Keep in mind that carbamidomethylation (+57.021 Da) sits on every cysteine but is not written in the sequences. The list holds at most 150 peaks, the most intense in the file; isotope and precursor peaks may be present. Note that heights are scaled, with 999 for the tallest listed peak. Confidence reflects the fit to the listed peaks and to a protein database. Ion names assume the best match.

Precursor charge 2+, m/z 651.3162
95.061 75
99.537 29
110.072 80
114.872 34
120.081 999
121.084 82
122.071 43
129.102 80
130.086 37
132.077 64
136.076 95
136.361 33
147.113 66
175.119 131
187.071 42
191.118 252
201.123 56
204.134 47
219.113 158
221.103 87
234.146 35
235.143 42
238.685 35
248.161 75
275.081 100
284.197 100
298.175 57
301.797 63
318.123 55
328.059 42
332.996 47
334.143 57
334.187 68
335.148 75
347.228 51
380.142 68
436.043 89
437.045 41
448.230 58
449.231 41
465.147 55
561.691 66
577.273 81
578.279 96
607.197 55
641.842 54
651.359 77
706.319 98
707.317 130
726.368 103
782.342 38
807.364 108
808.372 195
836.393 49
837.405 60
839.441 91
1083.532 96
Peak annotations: 147.11 -> y1+ +K | 248.16 -> y2+ +T | 347.23 -> y3+ +V | 726.37 -> y6+ +TDY | 839.44 -> y7+ +L | 1083.53 -> y9+ +DE | 219.11 -> b2+ +FA | 334.14 -> b3+ +D | 129.10 -> y1-H2O+ | 130.09 -> y1-NH3+ | 191.12 -> a2+ | 187.07 -> internal AD | 201.12 -> internal VT | 120.08 -> imm F | 136.08 -> imm Y | 121.08 -> imm F isotope
Ranking:
- FADELTDYVTK	high
Modifications: none; Elemental formula: C59H88N12O21; Monoisotopic mass: 1300.6187 Da; Precursor mass error: -0.7 ppm; Intensity explained: 46%; Cleavages seen: 7 of 10; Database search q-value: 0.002; Protein: Rod cGMP-specific 3',5'-cyclic phosphodiesterase subunit beta (Pde6b, P23440); Location: 163-173; Measured neutral mass: 1300.618 Da; Cleavage: one end was not made by the enzyme; Order not fixed by the main ion series: F1-A2, T6-Y8

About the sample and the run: Species listed for the study: Bos taurus and Mus musculus. The proteins were cleaved with trypsin. Recorded with HCD fragmentation (instrument: Q Exactive HF).